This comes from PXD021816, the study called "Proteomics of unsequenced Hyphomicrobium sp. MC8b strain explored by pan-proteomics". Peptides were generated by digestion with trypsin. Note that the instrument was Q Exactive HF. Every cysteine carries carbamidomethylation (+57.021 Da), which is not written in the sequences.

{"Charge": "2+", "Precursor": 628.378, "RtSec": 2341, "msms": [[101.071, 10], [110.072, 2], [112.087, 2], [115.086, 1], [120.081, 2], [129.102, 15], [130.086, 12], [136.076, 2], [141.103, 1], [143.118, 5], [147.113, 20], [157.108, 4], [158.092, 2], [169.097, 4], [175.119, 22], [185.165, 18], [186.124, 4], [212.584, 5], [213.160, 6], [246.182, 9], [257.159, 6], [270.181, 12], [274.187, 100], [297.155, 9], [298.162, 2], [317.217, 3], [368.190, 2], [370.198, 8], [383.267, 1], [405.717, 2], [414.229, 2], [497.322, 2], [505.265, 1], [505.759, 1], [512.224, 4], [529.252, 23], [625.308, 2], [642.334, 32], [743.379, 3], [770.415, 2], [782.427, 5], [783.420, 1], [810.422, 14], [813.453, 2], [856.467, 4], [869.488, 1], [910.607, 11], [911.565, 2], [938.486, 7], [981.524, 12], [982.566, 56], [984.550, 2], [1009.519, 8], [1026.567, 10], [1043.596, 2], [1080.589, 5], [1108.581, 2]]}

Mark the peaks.
175.119: y1
274.187: y2
1043.596: y9
213.160: b2
270.181: b3
383.267: b4
982.566: b9
157.108: y1-H2O
158.092: y1-NH3
257.159: y2-NH3
642.334: y5-NH3
743.379: y6-NH3
856.467: y7-NH3
1026.567: y9-NH3
185.165: a2
112.087: immonium R-NH3

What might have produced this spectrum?
LVGILTNRDVR, probability 0.98

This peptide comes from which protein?
Inosine-5'-monophosphate dehydrogenase (guaB, A0A1I7NJT1, Hyphomicrobium facile), residues 145 to 155; the same sequence is also encoded elsewhere (other genes: 1).

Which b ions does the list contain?
b2, b3, b4 and b9.

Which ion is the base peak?
The peak at m/z 274.187 is the ion y2, which here means the last 2 residues (VR), charge 1+.

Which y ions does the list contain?
y1, y2 and y9.